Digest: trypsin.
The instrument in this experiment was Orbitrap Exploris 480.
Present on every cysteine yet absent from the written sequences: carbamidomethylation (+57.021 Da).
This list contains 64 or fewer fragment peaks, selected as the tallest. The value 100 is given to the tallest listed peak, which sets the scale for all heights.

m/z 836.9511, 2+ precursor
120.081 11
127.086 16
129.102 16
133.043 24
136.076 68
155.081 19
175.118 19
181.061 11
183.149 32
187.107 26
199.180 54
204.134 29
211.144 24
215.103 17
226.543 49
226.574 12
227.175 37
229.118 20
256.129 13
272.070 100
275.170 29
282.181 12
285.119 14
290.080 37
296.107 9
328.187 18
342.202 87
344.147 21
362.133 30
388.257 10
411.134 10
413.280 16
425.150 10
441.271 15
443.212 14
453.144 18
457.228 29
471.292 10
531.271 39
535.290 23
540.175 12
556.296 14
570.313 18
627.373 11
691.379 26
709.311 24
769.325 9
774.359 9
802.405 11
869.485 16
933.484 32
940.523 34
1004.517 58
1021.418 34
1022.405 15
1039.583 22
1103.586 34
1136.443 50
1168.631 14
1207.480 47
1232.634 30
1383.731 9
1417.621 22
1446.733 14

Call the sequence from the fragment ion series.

Precursor m/z = 836.9511, charge = 2+, neutral mass = 1671.888 Da.

y ions read from the C-terminal end; the starting point is water plus a proton (19.018):
y2 204.134: +185.116 = a gap that could be G + K
y3 275.170: +71.036 = A
y4 388.257: +113.087 = L/I
y5 535.290: +147.033 = M(+15.99)
y ion 691.379: +156.089 = a gap that could be R, or G + V
y ion 933.484: +242.105 = a gap that could be N + Q
y ion 1004.517: +71.033 = A
y ion 1103.586: +99.069 = V
y ion 1232.634: +129.048 = E
y ion 1446.733: +214.099 = a gap that could be D + V
Delta mass, final y ion to intact peptide (MH+): 226.16 = tentatively L/I + L/I

b-ion series, N-terminus onward, starting at 1.007 (a proton):
b2 227.175: +226.168 = tentatively L/I + L/I
b3 342.202: +115.027 = D
b4 441.271: +99.069 = V
b5 570.313: +129.042 = E

Putting the steps together: {226.168}DVEVA{242.105}{156.089}M[Oxidation]LA{185.116}. This is not a full sequence. L = Leu or Ile.

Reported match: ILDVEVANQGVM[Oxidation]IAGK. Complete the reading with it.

IL accounts for the 226.168 gap (calc. 226.168).
NQ accounts for the 242.105 gap (calc. 242.102).
GV accounts for the 156.089 gap (calc. 156.090).
GK accounts for the 185.116 gap (calc. 185.116).
Total: 1671.887 Da calculated, 1671.888 Da from the precursor.

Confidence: very strong, 99%
Assigned peaks: {"y2": 204.134, "y3": 275.170, "y4": 388.257, "y5": 535.290, "y7": 691.379, "y9": 933.484, "y10": 1004.517, "y11": 1103.586, "y12": 1232.634, "y14": 1446.733, "b2": 227.175, "b3": 342.202, "b4": 441.271, "b5": 570.313, "y1-H2O": 129.102, "y2-NH3": 187.107, "y5-CH4SO": 471.292, "y8-NH3": 802.405, "y9-CH4SO": 869.485, "y10-CH4SO": 940.523, "y11-CH4SO": 1039.583, "y12-CH4SO": 1168.631, "a2": 199.180, "int. LDV": 328.187, "int. DVE": 344.147, "int. DVEV": 443.212, "int. LDVE": 457.228}